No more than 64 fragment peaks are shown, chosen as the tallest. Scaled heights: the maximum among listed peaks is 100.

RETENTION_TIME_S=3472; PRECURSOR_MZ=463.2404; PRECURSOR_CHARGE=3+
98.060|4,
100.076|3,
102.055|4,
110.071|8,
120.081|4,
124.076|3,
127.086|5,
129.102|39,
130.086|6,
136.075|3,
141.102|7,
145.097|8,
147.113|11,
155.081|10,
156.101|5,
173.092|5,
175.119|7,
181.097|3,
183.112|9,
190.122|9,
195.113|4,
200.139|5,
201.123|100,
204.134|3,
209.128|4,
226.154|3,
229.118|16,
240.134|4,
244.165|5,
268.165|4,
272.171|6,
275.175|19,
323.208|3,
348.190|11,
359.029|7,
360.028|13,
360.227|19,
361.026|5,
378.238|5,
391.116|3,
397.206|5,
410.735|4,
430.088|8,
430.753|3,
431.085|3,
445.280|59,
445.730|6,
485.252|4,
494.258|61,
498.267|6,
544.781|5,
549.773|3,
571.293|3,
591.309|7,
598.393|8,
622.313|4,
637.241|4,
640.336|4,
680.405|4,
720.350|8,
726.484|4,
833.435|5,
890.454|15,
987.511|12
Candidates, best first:
#1 DLATPGLEKDSGGK: 0.99
PTMs: none
Molecular formula: C58H98N16O23
Calculated mass: 1386.6991 Da
Matched intensity: 56%
Bonds covered: 10 of 13
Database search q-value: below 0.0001
Identified fragments: imm E = 102.06, int. PG-CO = 127.09, y1-H2O = 129.10, y1-NH3 = 130.09, int. AT-CO = 145.10, y1 = 147.11, int. PG = 155.08, int. AT = 173.09, a2 = 201.12, y2 = 204.13, b2 = 229.12, int. PGL = 268.17, y4 = 348.19, int. PGLE = 397.21, y9²⁺ = 445.73, y10-H2O²⁺ = 485.25, y10²⁺ = 494.26, y11²⁺ = 544.78, y12-H2O²⁺ = 571.29, y6 = 591.31, y7 = 720.35, y8 = 833.44, y9 = 890.45, y10 = 987.51

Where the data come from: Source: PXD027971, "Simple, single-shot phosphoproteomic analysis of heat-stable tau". The study covers Macaca mulatta and Rattus norvegicus. Sample conditions: material: dorsolateral prefrontal cortex; time: 15.5 years of age; age group: young; extract: heat-stable fraction, total lysate (unenriched). The protease here was trypsin. Instrument used: Q Exactive.